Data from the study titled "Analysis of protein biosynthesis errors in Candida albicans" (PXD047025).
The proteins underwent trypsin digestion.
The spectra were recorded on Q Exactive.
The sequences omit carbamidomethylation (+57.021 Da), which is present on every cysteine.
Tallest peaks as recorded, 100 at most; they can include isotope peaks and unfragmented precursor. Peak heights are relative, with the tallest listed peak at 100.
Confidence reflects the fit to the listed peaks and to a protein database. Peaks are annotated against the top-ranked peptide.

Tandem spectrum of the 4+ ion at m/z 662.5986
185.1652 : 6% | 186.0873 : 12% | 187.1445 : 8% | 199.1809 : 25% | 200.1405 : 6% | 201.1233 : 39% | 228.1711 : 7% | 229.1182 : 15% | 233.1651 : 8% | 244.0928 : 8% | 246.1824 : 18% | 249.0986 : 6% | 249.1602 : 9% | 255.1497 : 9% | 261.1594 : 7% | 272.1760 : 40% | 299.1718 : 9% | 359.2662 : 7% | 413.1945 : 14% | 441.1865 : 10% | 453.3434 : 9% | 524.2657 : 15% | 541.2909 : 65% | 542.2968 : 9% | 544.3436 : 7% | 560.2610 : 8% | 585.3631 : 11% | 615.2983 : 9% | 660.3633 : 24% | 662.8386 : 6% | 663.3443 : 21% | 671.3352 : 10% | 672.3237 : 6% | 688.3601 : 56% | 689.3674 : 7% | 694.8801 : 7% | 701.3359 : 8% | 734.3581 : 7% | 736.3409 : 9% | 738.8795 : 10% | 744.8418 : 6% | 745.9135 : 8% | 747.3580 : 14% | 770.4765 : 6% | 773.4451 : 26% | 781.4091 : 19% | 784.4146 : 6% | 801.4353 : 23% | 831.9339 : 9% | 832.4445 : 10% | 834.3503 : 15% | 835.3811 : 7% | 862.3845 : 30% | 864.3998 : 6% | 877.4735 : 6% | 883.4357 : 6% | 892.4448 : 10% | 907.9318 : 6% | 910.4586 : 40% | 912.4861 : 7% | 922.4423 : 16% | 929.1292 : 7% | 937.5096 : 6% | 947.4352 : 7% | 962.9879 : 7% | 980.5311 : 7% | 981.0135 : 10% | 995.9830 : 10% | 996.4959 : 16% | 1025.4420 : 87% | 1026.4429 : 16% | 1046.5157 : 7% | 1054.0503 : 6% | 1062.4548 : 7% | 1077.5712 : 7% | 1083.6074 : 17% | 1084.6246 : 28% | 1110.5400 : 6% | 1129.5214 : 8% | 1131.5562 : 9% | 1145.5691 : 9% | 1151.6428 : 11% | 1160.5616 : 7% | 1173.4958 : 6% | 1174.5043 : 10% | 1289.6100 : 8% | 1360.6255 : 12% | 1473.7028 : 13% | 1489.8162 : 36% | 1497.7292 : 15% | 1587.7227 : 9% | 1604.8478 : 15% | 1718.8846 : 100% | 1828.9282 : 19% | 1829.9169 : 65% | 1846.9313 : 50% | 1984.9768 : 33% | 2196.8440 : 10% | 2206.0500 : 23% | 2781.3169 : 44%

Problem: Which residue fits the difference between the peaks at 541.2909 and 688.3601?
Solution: The distance between the peaks is 147.0692, which fits the residue mass of phenylalanine (F), 147.0684.

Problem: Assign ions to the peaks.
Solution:
mz,ion
246.18,y2
359.27,y3
544.34,y5
694.88,y12++
1489.82,y13
1604.85,y14
1718.88,y16
1846.93,y17
980.53,y18++
1054.05,y19++
541.29,b4
688.36,b5
801.44,b6
922.44,b16++
615.30,b16+++
995.98,b17++
228.17,y2-H2O
1828.93,y17-H2O
1829.92,y17-NH3
524.27,b4-NH3
671.34,b5-NH3
784.41,b6-NH3
912.49,b7-NH3
660.36,a5
773.45,a6
299.17,int IQG
413.19,int FQH
560.26,int FQHF
542.30,b4 isotope
689.37,b5 isotope

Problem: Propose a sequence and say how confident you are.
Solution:
1. KFQHFIQGGDTGNREQFINALVK [confident]